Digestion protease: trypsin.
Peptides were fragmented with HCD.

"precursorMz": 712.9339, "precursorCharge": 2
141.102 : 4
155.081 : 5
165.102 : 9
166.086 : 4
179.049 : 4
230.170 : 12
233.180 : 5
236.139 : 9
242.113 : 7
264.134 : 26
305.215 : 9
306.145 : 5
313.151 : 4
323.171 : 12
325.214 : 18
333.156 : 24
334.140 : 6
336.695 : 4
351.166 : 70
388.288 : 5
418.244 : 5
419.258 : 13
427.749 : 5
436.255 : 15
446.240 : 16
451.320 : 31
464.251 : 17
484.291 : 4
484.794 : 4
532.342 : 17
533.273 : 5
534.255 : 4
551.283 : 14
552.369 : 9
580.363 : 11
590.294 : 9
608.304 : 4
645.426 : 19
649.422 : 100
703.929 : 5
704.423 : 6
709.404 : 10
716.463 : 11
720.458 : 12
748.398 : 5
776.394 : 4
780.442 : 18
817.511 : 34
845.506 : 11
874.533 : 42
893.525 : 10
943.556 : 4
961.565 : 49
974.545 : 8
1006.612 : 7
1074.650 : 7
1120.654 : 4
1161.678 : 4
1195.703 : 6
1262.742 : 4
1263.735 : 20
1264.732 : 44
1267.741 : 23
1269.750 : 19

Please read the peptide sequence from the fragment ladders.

Precursor record: m/z 712.9339 | charge 2+ | neutral mass 1423.853 Da.

y ladder from the C-terminus, baseline water + proton = 19.018:
y1 451.320: +432.302 = K(+304.21)
y2 580.363: +129.043 = E
y3 709.404: +129.041 = E
y4 780.442: +71.038 = A
y5 893.525: +113.083 = L/I
y6 1006.612: +113.087 = L/I
MH+ minus the last y ion: 418.25 = N with the terminal +304.21

b series, read from the N-terminus, starting from a proton (1.007):
b1 419.258: +418.251 = N with the terminal +304.21
b2 532.342: +113.084 = L/I
b3 645.426: +113.084 = L/I
b4 716.463: +71.037 = A
b5 845.506: +129.043 = E
b6 974.545: +129.039 = E
Mass difference, last b ion to MH+ minus H2O: 432.30 = K(+304.21)

The matching peptide is (+304.21)-NLLAEEK(+304.21); 1423.853 Da is its calculated mass. The mass differences alone cannot distinguish L from I.

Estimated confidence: 0.99
Fragment annotation:
305.215: cleaved tag
419.258: b(1)
451.320: y(1)
532.342: b(2)
580.363: y(2)
645.426: b(3)
703.929: p-H2O^2
704.423: p-NH3^2
709.404: y(3)
716.463: b(4)
780.442: y(4)
817.511: a(5)
845.506: b(5)
893.525: y(5)
974.545: b(6)
1006.612: y(6)